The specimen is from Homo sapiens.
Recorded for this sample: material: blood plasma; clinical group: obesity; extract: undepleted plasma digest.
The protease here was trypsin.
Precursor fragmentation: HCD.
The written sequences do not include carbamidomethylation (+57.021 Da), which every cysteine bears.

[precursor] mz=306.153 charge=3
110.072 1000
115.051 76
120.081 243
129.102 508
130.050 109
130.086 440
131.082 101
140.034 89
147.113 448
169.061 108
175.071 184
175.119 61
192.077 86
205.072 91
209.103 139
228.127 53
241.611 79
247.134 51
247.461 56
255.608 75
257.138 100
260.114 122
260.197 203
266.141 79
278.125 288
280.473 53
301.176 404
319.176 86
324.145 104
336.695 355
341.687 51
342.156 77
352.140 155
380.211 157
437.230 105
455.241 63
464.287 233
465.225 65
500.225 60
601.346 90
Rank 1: [+42.0106]-DSAHGFLK (90%)
Bonds covered: 6 of 7 | Stretches of unproven order: G5-F6
Identified fragments:
110.07 → imm. H
120.08 → imm. F
129.10 → y1-H2O
130.05 → a1
130.09 → y1-NH3
147.11 → y1
209.10 → int(AH)
260.20 → y2
301.18 → y5++
336.70 → y6++
342.16 → int(HGF)
380.21 → y7++
455.24 → int(HGFL)
464.29 → y4
601.35 → y5